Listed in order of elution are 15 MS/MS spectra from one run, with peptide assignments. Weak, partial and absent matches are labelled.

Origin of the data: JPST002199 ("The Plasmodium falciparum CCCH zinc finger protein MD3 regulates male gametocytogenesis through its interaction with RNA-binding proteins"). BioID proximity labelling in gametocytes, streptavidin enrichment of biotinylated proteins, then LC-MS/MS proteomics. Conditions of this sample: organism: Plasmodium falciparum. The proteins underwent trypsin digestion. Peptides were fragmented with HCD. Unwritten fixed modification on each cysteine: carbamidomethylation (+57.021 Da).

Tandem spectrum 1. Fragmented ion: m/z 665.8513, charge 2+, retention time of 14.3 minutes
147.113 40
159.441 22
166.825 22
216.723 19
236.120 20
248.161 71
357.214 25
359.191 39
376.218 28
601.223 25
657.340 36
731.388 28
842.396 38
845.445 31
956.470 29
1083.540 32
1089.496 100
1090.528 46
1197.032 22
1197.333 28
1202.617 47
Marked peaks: {"147.113": "y(1)", "248.161": "y(2)", "357.214": "b(3)", "359.191": "y(3)-NH3", "376.218": "y(3)", "657.340": "parent-NH3(2+)", "842.396": "b(7)", "845.445": "y(7)", "956.470": "y(8)-H2O", "1083.540": "b(9)"}
Matches:
* KIDENNQIQTK (confidence 0.99)

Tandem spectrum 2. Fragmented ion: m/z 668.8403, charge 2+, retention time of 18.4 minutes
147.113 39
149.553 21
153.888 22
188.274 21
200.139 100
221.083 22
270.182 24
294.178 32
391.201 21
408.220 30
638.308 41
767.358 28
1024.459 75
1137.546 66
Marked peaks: {"147.113": "y(1)", "200.139": "b(2)", "294.178": "y(2)", "391.201": "y(3)-NH3", "408.220": "y(3)", "638.308": "y(5)", "767.358": "y(6)", "1024.459": "y(8)", "1137.546": "y(9)"}
Matches:
* AKIEQETENFK (confidence 0.99)

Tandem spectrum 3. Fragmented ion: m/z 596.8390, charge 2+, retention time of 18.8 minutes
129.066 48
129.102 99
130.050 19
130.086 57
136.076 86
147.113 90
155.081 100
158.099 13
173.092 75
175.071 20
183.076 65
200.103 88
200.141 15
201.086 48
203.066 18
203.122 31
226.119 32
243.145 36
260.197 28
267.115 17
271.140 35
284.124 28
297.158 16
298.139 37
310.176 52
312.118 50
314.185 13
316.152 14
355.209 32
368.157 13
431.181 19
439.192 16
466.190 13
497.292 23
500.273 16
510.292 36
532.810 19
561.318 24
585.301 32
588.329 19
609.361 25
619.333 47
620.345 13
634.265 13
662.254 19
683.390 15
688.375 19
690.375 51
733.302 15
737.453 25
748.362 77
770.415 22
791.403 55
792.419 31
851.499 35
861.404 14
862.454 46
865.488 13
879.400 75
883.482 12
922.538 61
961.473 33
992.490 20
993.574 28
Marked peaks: {"129.066": "b(2)", "129.102": "y(1)-H2O", "130.086": "y(1)-NH3", "136.076": "immonium Y", "147.113": "y(1)", "200.103": "b(3)", "243.145": "a(4)", "271.140": "b(4)", "310.176": "y(2)", "314.185": "ANK internal", "439.192": "b(6)-NH3", "497.292": "y(9)(2+)", "510.292": "y(4)", "532.810": "y(10)(2+)", "561.318": "y(11)(2+)", "588.329": "parent-NH3(2+)", "609.361": "y(5)", "683.390": "b(8)", "737.453": "y(6)", "770.415": "b(9)", "851.499": "y(7)", "865.488": "b(10)-H2O", "922.538": "y(8)", "993.574": "y(9)"}
Matches:
* AGAAANKVSLYK (confidence 0.99)
Probably co-isolated: DSIMYTEHAK (2+, m/z 597.78): b(2) 203.066, b(3) 316.152, y(3) 355.209, y(5) 585.301, y(6) 748.362, y(7) 879.400, y(8) 992.490

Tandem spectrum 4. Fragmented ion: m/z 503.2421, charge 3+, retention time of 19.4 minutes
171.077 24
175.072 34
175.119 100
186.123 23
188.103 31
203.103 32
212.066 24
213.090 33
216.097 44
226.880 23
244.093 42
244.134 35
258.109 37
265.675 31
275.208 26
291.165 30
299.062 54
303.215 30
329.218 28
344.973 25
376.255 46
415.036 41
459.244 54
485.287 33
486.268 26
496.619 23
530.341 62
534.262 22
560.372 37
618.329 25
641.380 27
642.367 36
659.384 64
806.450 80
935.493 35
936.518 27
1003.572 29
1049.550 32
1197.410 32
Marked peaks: {"175.119": "y(1)", "188.103": "a(2)", "216.097": "b(2)", "244.093": "EN internal", "265.675": "y(4)(2+)", "303.215": "y(2)", "459.244": "y(7)-H2O(2+)", "530.341": "y(4)", "641.380": "y(5)-H2O", "642.367": "y(5)-NH3", "659.384": "y(5)", "806.450": "y(6)", "935.493": "y(7)", "1049.550": "y(8)"}
Matches:
* NTENNEFENIKR (confidence 0.99)

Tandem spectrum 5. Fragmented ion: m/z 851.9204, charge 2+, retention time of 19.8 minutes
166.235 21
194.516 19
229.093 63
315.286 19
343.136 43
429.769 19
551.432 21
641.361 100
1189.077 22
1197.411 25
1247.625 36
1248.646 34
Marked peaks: {"229.093": "b(2)", "343.136": "b(3)", "1247.625": "y(11)"}
Matches:
* NNNISNISNNDLDKK (confidence 0.60)

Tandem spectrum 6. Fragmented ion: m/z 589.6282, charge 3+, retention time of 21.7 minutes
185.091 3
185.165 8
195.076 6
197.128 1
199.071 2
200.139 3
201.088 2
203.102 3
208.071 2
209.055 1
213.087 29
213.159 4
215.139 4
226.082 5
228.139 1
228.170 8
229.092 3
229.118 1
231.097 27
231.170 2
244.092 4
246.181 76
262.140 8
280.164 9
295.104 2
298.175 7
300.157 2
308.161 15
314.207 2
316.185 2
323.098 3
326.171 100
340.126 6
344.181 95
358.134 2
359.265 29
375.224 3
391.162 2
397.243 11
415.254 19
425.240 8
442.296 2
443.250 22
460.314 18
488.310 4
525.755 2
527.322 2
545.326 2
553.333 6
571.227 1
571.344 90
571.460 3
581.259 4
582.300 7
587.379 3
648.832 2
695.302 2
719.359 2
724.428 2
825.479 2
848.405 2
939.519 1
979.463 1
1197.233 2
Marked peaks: {"226.082": "b(2)-H2O", "244.092": "b(2)", "262.140": "y(2)", "340.126": "b(3)-H2O", "358.134": "b(3)", "375.224": "y(3)", "488.310": "y(4)", "587.379": "y(5)", "648.832": "y(11)(2+)", "724.428": "y(6)", "825.479": "y(7)", "939.519": "y(8)"}
Matches:
* ENNLNNENTHVIIDK (confidence 0.90)

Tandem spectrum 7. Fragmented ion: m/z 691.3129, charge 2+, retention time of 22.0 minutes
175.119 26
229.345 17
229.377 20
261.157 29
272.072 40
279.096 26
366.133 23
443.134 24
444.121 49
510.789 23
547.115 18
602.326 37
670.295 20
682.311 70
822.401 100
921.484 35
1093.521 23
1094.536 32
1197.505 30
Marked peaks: {"175.119": "y(1)", "272.072": "b(2)-NH3", "443.134": "b(4)-H2O", "444.121": "b(4)-NH3", "602.326": "y(5)", "682.311": "parent-H2O(2+)", "822.401": "y(7)", "921.484": "y(8)", "1093.521": "y(10)"}
Matches:
* QCGDVGYANIER (confidence 0.90)

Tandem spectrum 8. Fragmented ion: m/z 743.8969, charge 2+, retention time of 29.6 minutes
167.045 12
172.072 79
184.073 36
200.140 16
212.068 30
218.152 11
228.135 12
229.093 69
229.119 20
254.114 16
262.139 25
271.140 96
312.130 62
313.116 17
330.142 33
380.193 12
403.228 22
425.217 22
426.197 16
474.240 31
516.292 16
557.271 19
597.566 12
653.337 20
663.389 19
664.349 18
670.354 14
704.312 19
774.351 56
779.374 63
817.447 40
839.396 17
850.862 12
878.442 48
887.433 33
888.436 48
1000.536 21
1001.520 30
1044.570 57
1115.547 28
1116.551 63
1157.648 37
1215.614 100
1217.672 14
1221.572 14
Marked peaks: {"212.068": "b(2)-NH3", "229.093": "b(2)", "262.139": "y(2)", "312.130": "b(3)-H2O", "313.116": "b(3)-NH3", "330.142": "b(3)", "425.217": "b(4)-H2O", "426.197": "b(4)-NH3", "557.271": "b(5)", "653.337": "b(6)-NH3", "670.354": "b(6)", "817.447": "y(7)", "1044.570": "y(9)", "1157.648": "y(10)"}
Matches:
* NNTININNTIIDK (confidence 0.99)
Probably co-isolated: NGVVDIIANDQGNR (2+, m/z 742.88): b(2) 172.072, b(3) 271.140, y(4) 474.240, y(7) 774.351, y(8) 887.433, y(10) 1115.547

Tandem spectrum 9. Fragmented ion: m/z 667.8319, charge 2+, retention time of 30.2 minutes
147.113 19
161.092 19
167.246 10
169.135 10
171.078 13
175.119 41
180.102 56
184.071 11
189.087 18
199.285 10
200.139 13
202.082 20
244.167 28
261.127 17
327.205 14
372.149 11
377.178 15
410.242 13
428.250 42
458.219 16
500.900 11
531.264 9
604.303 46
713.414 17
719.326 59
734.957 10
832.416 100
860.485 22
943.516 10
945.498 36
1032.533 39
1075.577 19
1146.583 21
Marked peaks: {"161.092": "a(2)", "171.078": "b(2)-H2O", "175.119": "y(1)", "184.071": "SN-H2O internal", "189.087": "b(2)", "202.082": "SN internal", "372.149": "b(4)-H2O", "377.178": "y(3)", "428.250": "NSLL internal", "604.303": "y(5)", "719.326": "y(6)", "832.416": "y(7)", "945.498": "y(8)", "1032.533": "y(9)", "1146.583": "y(10)"}
Matches:
* TSNSLLDNLSDR (confidence 0.99)

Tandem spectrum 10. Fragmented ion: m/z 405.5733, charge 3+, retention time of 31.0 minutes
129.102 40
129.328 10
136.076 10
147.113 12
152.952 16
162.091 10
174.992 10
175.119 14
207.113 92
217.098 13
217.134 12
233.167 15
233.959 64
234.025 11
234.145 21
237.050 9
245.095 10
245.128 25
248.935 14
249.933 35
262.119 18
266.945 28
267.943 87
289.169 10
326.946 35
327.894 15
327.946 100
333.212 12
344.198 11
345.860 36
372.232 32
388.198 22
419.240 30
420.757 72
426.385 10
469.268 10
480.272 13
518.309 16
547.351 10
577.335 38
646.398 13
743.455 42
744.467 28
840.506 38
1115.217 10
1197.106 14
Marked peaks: {"175.119": "y(1)", "233.167": "a(2)", "344.198": "VPF internal", "372.232": "y(6)(2+)", "419.240": "y(3)", "420.757": "y(7)(2+)", "469.268": "y(8)-NH3(2+)", "518.309": "y(4)", "646.398": "y(5)", "743.455": "y(6)", "840.506": "y(7)"}
Matches:
* IFNPPKVPFR (confidence 0.99)

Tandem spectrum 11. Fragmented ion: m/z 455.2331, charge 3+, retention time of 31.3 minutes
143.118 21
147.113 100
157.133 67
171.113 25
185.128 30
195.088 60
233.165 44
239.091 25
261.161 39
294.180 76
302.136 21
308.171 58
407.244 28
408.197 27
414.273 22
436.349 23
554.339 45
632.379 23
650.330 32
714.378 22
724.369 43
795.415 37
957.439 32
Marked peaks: {"143.118": "a(2)", "147.113": "y(1)", "171.113": "b(2)", "195.088": "GH internal", "233.165": "FL-CO internal", "261.161": "FL internal", "294.180": "y(2)", "308.171": "b(3)", "407.244": "b(4)", "554.339": "y(4)", "650.330": "b(6)", "714.378": "y(5)", "957.439": "b(8)"}
Matches:
* LGHVNECFLFK (confidence 0.99)

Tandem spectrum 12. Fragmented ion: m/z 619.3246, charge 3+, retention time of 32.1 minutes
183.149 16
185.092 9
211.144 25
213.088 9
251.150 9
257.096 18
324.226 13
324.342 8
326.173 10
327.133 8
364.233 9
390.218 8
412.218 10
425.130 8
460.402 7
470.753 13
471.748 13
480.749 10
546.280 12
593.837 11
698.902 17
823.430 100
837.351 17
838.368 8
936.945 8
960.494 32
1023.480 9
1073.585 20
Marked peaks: {"183.149": "PL-CO internal", "185.092": "PS internal", "211.144": "PL internal", "213.088": "b(2)-H2O", "251.150": "LH internal", "324.226": "PLI internal", "326.173": "DPL internal", "327.133": "b(3)-H2O", "364.233": "ILH internal", "412.218": "y(7)(2+)", "471.748": "y(8)-H2O(2+)", "480.749": "y(8)(2+)", "593.837": "y(10)(2+)", "698.902": "y(12)(2+)", "823.430": "y(7)", "960.494": "y(8)", "1073.585": "y(9)"}
Matches:
* ETNDPLILHPSTSYIR (confidence 0.90)

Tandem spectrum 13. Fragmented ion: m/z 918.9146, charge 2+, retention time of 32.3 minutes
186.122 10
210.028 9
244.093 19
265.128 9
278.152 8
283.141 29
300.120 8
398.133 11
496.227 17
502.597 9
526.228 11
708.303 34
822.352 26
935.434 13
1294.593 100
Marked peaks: {"186.122": "GK internal", "244.093": "b(3)", "278.152": "y(2)", "300.120": "PDS internal", "398.133": "b(5)-NH3", "496.227": "y(4)", "526.228": "b(6)-NH3", "708.303": "y(6)", "822.352": "y(7)", "935.434": "y(8)", "1294.593": "y(11)"}
Matches:
* DGANGKPFDINPDSMMK (confidence 0.90)

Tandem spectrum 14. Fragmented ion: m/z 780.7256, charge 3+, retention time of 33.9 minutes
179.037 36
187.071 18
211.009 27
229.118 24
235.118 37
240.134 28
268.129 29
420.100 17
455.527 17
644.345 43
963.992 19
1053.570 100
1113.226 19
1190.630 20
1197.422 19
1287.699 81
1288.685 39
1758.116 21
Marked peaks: {"187.071": "b(2)", "229.118": "VE internal", "235.118": "PH internal", "268.129": "b(3)-H2O", "644.345": "y(11)(2+)", "1053.570": "y(9)", "1190.630": "y(10)"}
Matches:
* EGVEFAGYTVPHPTQPEINVR (confidence 0.60)

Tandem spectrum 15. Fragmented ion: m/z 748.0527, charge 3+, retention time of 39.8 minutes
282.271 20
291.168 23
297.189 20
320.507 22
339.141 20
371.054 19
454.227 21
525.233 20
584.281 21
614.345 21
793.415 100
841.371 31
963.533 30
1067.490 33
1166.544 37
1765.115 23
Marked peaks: {"291.168": "y(3)", "339.141": "b(3)", "454.227": "y(4)", "525.233": "b(9)-H2O(2+)", "793.415": "y(7)", "841.371": "b(7)", "963.533": "y(9)", "1067.490": "b(9)", "1166.544": "b(10)"}
Matches:
* SNHPYEIPEVIAVPIEYGSK (confidence 0.90)